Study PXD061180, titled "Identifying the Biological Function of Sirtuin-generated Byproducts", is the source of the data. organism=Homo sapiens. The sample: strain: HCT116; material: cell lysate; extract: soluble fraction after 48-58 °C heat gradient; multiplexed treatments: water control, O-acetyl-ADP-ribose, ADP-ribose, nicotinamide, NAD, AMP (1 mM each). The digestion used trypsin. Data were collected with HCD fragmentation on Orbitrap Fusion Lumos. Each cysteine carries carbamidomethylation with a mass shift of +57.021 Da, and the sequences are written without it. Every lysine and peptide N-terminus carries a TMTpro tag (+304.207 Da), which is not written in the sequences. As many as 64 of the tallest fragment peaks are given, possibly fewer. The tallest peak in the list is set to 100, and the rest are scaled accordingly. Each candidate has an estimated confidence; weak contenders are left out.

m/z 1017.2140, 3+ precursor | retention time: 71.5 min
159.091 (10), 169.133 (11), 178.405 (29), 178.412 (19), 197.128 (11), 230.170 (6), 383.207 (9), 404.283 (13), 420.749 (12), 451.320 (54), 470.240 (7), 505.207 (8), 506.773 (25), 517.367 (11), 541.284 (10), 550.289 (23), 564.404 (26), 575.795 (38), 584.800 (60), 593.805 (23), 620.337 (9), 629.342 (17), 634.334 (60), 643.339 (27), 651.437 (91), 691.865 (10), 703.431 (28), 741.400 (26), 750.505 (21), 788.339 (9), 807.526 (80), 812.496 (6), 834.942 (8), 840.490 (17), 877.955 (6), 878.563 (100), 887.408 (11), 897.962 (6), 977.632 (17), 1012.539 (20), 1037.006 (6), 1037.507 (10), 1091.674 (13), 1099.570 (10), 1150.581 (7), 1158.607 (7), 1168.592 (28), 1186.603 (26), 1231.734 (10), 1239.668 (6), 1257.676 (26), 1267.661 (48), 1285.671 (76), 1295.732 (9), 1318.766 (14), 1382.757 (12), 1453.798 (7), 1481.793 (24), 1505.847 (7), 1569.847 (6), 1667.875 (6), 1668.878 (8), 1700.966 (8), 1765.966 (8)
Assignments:
| m/z | ion |
|---|---|
| 451.32 | y1 |
| 564.40 | y2 |
| 651.44 | y3 |
| 750.51 | y4 |
| 807.53 | y5 |
| 878.56 | y6 |
| 977.63 | y7 |
| 1091.67 | y8 |
| 1295.73 | y10 |
| 1382.76 | y11 |
| 404.28 | b1 |
| 517.37 | b2 |
| 703.43 | b4 |
| 840.49 | b5 |
| 420.75 | b5^2 |
| 1012.54 | b7 |
| 506.77 | b7^2 |
| 1099.57 | b8 |
| 550.29 | b8^2 |
| 1186.60 | b9 |
| 593.81 | b9^2 |
| 1285.67 | b10 |
| 643.34 | b10^2 |
| 691.87 | b11^2 |
| 1481.79 | b12 |
| 741.40 | b12^2 |
| 1667.88 | b13 |
| 877.96 | b14^2 |
| 1037.01 | b17^2 |
| 1231.73 | y10-CH4SO |
| 1318.77 | y11-CH4SO |
| 1700.97 | y14-CH4SO |
| 541.28 | b8-H2O^2 |
| 1168.59 | b9-H2O |
| 584.80 | b9-H2O^2 |
| 1267.66 | b10-H2O |
| 634.33 | b10-H2O^2 |
| 812.50 | a5 |
| 1158.61 | a9 |
| 1257.68 | a10 |
| 1453.80 | a12 |
| 169.13 | int VP-CO |
| 197.13 | int VP |
| 383.21 | int PVW |
| 470.24 | int PVWS |
| 159.09 | immonium W |
| 1037.51 | b17^2 isotope |
| 1668.88 | b13 isotope |
Sequences that fit:
* VLGEHGDSSVPVWSGM(ox)NVAGVSLK 0.99
PTMs: oxidation on M16 | Chemical formula: C122[13C]14H219N31[15N]4O41S | Calculated mass: 3048.6200 Da | Error: +0.1 ppm | Explained intensity: 86% | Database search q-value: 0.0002 | Taxon: Homo sapiens | Precursor neutral mass: 3048.620 Da | Residues whose order the peaks leave open: G3-E4, G6-D7, G15-M16